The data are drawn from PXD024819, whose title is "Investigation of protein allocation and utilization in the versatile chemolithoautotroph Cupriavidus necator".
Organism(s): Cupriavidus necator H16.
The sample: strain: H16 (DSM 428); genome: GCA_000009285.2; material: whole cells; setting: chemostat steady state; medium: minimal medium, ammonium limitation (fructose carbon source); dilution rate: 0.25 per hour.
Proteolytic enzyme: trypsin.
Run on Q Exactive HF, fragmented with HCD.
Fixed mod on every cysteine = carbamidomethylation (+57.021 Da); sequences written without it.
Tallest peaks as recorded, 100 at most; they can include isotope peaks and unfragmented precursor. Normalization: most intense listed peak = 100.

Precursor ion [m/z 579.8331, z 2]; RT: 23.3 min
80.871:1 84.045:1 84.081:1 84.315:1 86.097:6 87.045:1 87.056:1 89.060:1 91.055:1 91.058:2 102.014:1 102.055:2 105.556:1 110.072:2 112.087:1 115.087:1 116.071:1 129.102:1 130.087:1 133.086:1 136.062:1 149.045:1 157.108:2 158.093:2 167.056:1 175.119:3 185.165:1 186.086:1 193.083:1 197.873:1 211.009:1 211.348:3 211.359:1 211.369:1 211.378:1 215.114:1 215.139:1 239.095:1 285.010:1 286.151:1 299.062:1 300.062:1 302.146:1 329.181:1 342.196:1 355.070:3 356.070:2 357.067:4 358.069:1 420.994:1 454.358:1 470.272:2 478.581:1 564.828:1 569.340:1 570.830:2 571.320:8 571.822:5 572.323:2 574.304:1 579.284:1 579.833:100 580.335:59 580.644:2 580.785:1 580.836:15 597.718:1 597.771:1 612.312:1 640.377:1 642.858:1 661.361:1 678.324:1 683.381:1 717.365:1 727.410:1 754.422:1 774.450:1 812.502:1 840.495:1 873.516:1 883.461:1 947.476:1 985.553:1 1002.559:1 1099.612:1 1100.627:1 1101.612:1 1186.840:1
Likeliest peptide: REVIAASISGR
Probability correct: 99%
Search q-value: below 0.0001 | From protein: Histidinol dehydrogenase (hisD, Q0K687) | Location: 309-319
Interpreted peaks:
- Imm-E-H2O, 84.045
- Imm-L/I, 86.097
- Imm-E, 102.055
- Imm-R-NH3, 112.087
- y1-H2O, 157.108
- y1-NH3, 158.093
- y1, 175.119
- y2-NH3, 215.114
- b2, 286.151
- y3-NH3, 302.146
- b5, 569.340
- parent-H2O(2+), 570.830
- parent-NH3(2+), 571.320
- parent-NH3(2+) M+1, 571.822
- parent-NH3(2+) M+2, 572.323
- parent(2+), 579.833
- parent(2+) M+1, 580.335
- parent(2+) M+2, 580.836
- b6, 640.377
- y7, 661.361
- b7, 727.410
- y8, 774.450
- a8, 812.502
- b8, 840.495
- y9, 873.516
- y10, 1002.559
Further peaks fit a co-eluting peptide: RLAEVNAELEQHEAK, 3+, precursor 579.64. Ions: b4 470.272, y5 612.312, b6 683.381, b7 754.422, b8 883.461